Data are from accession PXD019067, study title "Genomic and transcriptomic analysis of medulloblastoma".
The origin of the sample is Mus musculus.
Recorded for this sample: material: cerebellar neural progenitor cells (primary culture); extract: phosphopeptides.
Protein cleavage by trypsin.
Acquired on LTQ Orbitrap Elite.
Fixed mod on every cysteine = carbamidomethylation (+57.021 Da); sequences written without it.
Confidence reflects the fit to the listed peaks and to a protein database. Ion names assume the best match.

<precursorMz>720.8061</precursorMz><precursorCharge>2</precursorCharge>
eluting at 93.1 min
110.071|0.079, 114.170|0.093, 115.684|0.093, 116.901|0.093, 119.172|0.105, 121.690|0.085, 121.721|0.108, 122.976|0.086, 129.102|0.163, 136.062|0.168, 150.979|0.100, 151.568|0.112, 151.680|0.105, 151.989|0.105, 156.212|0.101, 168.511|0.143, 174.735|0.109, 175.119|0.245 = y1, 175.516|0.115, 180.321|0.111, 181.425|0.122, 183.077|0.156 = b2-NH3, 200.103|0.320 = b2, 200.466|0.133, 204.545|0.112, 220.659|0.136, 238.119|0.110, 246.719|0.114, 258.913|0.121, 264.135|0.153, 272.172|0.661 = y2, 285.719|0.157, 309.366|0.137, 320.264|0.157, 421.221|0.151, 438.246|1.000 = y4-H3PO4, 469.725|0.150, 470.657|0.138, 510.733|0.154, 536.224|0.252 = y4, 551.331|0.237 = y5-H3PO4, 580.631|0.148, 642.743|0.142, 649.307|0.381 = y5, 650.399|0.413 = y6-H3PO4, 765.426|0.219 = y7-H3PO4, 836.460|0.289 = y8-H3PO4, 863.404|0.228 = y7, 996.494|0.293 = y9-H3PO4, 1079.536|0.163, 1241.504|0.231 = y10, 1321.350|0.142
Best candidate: AQM(+15.99)CADVLPS(+79.97)PR
Match probability: 99%
Elemental formula: C55H94N17O22PS2
Precursor error: +2.6 ppm
Backbone bonds with an ion: 6 of 11
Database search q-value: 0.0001
Protein match: DNA topoisomerase 2-alpha (Top2a, Q01320)
Position in protein: 1202-1213
Protein's organism: Mus musculus
Residues the ladder does not order: A1-Q2, M3-A5, D6-V7, P9-S10